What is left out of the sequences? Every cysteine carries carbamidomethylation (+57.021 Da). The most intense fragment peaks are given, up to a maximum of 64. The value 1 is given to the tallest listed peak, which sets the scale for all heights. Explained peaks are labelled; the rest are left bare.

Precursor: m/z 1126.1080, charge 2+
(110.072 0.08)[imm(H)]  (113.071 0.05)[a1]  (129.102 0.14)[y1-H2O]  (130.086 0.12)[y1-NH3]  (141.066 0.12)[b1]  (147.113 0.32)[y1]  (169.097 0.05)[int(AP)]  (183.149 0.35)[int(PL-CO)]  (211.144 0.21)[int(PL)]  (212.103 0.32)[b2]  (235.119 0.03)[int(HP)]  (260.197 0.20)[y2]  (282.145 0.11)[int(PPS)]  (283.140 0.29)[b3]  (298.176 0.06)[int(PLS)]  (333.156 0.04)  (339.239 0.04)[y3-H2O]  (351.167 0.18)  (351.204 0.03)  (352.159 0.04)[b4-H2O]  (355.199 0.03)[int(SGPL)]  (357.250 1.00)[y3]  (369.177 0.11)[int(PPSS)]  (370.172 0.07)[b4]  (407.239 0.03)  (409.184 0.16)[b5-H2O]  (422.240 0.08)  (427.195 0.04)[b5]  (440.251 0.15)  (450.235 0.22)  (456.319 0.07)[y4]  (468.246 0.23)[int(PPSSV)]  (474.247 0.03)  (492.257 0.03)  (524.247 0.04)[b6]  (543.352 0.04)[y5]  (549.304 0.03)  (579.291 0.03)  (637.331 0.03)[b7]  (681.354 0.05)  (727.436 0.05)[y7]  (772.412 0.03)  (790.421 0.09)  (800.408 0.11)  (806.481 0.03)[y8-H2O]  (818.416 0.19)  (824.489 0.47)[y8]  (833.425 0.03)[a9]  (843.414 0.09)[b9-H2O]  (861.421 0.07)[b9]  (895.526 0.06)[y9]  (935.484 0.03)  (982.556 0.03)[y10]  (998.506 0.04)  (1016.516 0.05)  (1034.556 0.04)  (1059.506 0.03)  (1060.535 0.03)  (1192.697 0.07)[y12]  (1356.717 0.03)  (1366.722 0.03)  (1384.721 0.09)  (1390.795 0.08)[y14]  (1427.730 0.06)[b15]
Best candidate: [+43.0058]-PAASGPLSHPTPLSAPPSSVPLK (99%)
PTMs: carbamylation on the N-terminus
Calculated mass: 2250.2008 Da
Precursor mass error: +0.3 ppm
Matched intensity: 76%
Protein match: Nuclear pore complex protein Nup214 (NUP214, P35658)
Position in protein: 618-640
Organism: Homo sapiens

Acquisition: The analysed material came from Homo sapiens. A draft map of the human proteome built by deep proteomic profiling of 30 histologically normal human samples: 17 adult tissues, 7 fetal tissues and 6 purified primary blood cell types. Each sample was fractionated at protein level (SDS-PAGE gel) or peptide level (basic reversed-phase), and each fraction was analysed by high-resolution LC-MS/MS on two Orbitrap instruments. Conditions of this sample: clinical group: histologically normal; time: adult; material: CD4+ T cells; extract: basic reversed-phase peptide fractionation; method: basic reversed-phase fractionation, LTQ Orbitrap Velos; fraction: 18. Enzymatic digestion was performed using trypsin. The fragmentation method was HCD.